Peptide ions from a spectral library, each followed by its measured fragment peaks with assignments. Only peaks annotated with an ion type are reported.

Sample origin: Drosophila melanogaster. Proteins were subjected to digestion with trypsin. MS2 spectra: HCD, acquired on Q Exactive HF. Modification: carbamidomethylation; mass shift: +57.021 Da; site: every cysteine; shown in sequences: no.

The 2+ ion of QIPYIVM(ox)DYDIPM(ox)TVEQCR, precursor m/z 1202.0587
mz: 175.118, int: 18 [y1]; mz: 214.155, int: 19 [a2]; mz: 242.148, int: 8 [b2]; mz: 339.204, int: 8 [b3]; mz: 374.209, int: 31 [int IPY]; mz: 463.210, int: 8 [y3];
mz: 473.275, int: 9 [int PYIV]; mz: 485.239, int: 9 [b4-NH3]; mz: 502.270, int: 6 [b4]; mz: 592.250, int: 23 [y4]; mz: 598.318, int: 17 [b5-NH3]; mz: 620.311, int: 7 [int PYIVM(ox)];
mz: 691.311, int: 7 [y5]; mz: 735.334, int: 7 [int PYIVM(ox)D]; mz: 1036.458, int: 100 [y8]; mz: 1085.539, int: 24 [y9-CH4SO]; mz: 1149.545, int: 29 [y9]; mz: 1264.569, int: 15 [y10];
mz: 1427.617, int: 8 [y11]; mz: 1542.646, int: 14 [y12]; mz: 1689.681, int: 7 [y13]; mz: 1724.761, int: 25 [y14-CH4SO]; mz: 1788.750, int: 18 [y14]
Chance of being right: 99%

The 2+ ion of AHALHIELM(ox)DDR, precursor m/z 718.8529
mz: 110.072, int: 16 [imm. H]; mz: 158.094, int: 4 [y1-NH3]; mz: 175.119, int: 34 [y1]; mz: 181.109, int: 14 [a2]; mz: 209.104, int: 83 [b2]; mz: 251.151, int: 4 [int LH];
mz: 262.130, int: 4 [b3-H2O]; mz: 280.140, int: 100 [b3]; mz: 290.146, int: 55 [y2]; mz: 322.188, int: 16 [b6^2]; mz: 365.230, int: 11 [a4]; mz: 393.227, int: 31 [b4];
mz: 502.292, int: 13 [a5]; mz: 522.743, int: 10 [y8^2]; mz: 530.283, int: 15 [b5]; mz: 601.298, int: 6 [y5-CH4SO]; mz: 614.806, int: 9 [y10^2]; mz: 643.368, int: 15 [b6];
mz: 651.332, int: 9 [y11-CH4SO^2]; mz: 665.291, int: 6 [y5]; mz: 683.332, int: 10 [y11^2]; mz: 686.853, int: 36 [parent-CH4SO^2]; mz: 772.411, int: 10 [b7]; mz: 794.333, int: 19 [y6];
mz: 843.419, int: 32 [y7-CH4SO]; mz: 907.418, int: 25 [y7]; mz: 980.483, int: 54 [y8-CH4SO]; mz: 1044.485, int: 35 [y8]; mz: 1093.564, int: 26 [y9-CH4SO]; mz: 1147.563, int: 5 [b10];
mz: 1157.562, int: 15 [y9]; mz: 1164.608, int: 27 [y10-CH4SO]; mz: 1228.608, int: 18 [y10]
Chance of being right: 99%

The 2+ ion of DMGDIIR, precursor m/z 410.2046
mz: 86.097, int: 23 [imm. L/I]; mz: 88.040, int: 8 [a1]; mz: 104.053, int: 17 [imm. M]; mz: 158.092, int: 2 [y1-NH3]; mz: 175.119, int: 28 [y1]; mz: 219.080, int: 100 [a2];
mz: 229.064, int: 2 [b2-H2O]; mz: 247.075, int: 9 [b2]; mz: 271.176, int: 8 [y2-NH3]; mz: 286.140, int: 9 [int GDI]; mz: 288.202, int: 10 [y2]; mz: 304.097, int: 1 [b3];
mz: 401.287, int: 48 [y3]; mz: 419.120, int: 1 [b4]; mz: 516.314, int: 8 [y4]; mz: 573.336, int: 74 [y5]
Chance of being right: 99%

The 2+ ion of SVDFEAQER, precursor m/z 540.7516
mz: 84.045, int: 2 [imm. E-H2O]; mz: 120.081, int: 6 [imm. F]; mz: 158.093, int: 1 [y1-NH3]; mz: 159.113, int: 100 [a2]; mz: 175.119, int: 13 [y1]; mz: 187.108, int: 24 [b2];
mz: 215.102, int: 1 [int VD]; mz: 235.107, int: 11 [int DF-CO]; mz: 263.103, int: 3 [int DF]; mz: 302.134, int: 12 [b3]; mz: 304.162, int: 2 [y2]; mz: 392.146, int: 2 [int DFE];
mz: 432.220, int: 3 [y3]; mz: 486.233, int: 1 [y4-NH3]; mz: 503.258, int: 22 [y4]; mz: 614.285, int: 3 [y5-H2O]; mz: 632.301, int: 19 [y5]; mz: 779.369, int: 22 [y6];
mz: 876.381, int: 2 [y7-H2O]; mz: 894.396, int: 46 [y7]
Chance of being right: 99%